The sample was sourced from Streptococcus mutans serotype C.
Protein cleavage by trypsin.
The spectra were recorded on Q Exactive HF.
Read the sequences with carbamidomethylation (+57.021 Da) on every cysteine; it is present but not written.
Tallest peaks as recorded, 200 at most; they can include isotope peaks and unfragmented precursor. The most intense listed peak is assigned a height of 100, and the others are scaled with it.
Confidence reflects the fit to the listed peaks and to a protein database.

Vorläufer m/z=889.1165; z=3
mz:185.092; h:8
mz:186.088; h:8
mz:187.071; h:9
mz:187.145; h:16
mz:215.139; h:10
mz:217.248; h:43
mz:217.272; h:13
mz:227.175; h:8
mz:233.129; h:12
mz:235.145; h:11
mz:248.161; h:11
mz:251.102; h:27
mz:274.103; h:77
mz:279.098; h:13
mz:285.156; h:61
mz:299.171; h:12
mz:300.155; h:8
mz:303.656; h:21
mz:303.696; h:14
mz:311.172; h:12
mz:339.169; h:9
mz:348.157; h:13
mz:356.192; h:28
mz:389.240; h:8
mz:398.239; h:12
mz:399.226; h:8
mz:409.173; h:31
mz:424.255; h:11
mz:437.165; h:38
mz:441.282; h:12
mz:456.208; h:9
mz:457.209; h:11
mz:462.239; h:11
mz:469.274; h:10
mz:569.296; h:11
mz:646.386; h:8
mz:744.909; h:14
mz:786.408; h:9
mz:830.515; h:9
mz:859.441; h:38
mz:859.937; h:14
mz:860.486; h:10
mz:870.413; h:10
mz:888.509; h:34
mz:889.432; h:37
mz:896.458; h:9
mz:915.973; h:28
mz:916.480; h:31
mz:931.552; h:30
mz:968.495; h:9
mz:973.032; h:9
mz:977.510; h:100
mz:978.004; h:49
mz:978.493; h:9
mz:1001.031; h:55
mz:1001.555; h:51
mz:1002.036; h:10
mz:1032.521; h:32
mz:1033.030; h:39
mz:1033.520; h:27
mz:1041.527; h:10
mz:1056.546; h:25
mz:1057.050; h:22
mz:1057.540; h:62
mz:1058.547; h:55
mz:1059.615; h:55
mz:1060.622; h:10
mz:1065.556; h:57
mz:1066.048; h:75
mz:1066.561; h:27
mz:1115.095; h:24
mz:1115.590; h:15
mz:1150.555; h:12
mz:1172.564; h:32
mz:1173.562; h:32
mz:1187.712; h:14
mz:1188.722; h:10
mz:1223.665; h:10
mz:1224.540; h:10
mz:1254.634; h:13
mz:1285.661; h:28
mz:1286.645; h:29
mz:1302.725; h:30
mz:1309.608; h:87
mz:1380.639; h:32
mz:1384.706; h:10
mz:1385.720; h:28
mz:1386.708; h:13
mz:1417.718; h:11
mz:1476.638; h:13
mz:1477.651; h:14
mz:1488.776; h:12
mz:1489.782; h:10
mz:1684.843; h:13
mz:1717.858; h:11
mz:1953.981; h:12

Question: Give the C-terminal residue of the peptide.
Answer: Arginine, R.

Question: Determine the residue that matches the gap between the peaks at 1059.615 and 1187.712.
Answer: The peaks are 128.097 apart, matching lysine (K) with residue mass 128.095.

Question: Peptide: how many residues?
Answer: Residue count: 25.

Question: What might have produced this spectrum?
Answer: SADYVEGLINDAN(deam)DKGATALTEIKR (probable, 95%)

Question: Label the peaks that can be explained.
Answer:
274.10  b3
300.16  int. EGL
398.24  int. GLIN
399.23  int. VEGL
409.17  a4
437.17  b4
646.39  y5
744.91  y14++
830.52  y7
859.44  y16++
859.94  y16++ iso1
915.97  y17++
916.48  y17++ iso1
931.55  y8
1001.03  y19++
1056.55  y20-H2O++
1057.05  y20-H2O++ iso1
1059.62  y10
1060.62  y10 iso1
1065.56  y20++
1066.05  y20++ iso1
1115.10  y21++
1115.59  y21++ iso1
1173.56  b23-NH3++
1187.71  y11
1188.72  y11 iso1
1302.73  y12
1488.78  y14
1489.78  y14 iso1
1717.86  y16

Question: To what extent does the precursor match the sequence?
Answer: We calculate m/z 889.1154, so the error is +1.3 ppm.

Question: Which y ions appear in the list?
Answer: y5, y7, y8, y10, y11, y12, y14, y16, y17, y19, y20 and y21.

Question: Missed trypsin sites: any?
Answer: After K15 and K24; 2 in total.

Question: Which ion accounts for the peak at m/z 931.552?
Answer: Peak m/z 931.552 -> y8: the last 8 residues (TALTEIKR), charge 1+.